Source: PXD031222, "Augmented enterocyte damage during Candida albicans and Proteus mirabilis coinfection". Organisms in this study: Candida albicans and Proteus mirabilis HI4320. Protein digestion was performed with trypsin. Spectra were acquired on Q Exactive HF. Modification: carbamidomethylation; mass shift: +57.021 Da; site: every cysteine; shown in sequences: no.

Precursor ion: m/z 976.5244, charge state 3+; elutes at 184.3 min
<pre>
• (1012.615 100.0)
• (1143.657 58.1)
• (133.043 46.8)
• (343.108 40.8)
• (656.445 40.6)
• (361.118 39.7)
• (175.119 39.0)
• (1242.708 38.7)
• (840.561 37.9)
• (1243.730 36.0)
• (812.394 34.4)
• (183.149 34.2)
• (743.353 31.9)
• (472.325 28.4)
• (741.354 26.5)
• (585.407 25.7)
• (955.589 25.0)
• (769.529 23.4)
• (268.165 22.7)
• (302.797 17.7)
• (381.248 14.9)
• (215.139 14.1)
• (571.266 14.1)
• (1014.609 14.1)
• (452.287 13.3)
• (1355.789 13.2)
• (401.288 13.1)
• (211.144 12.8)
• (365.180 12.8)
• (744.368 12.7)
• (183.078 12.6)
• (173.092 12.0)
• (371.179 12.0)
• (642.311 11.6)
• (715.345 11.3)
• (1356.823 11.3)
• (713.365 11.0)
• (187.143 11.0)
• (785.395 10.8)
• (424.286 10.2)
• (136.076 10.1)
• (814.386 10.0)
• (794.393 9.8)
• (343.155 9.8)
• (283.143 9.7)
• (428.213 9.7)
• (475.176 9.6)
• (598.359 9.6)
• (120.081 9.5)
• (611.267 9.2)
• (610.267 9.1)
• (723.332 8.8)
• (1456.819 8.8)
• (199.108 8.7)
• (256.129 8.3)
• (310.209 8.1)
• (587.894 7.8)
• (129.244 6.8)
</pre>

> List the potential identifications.
#1 EACPLGLAPTTSTTATLVMGDALAIALLR, probability 99%

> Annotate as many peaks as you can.
y1 175.12
y3 401.29
y4 472.33
y5 585.41
y6 656.45
y7 769.53
y8 840.56
y9 955.59
y10 1012.62
y11 1143.66
y12 1242.71
y13 1355.79
b3 361.12
b7 741.35
b8 812.39
b2-H2O 183.08
b3-H2O 343.11
b6-H2O 610.27
b8-H2O 794.39
a2 173.09
a7 713.37
PL-CO internal 183.15
TL-CO internal 187.14
PT internal 199.11
PL internal 211.14
TL internal 215.14
PLG internal 268.17
PLGL internal 381.25
PLGLA internal 452.29
imm. C(cam) 133.04

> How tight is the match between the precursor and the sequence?
Referenced to the computed m/z of 976.5242, the error is +0.2 ppm.

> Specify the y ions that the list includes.
y1, y3, y4, y5, y6, y7, y8, y9, y10, y11, y12 and y13.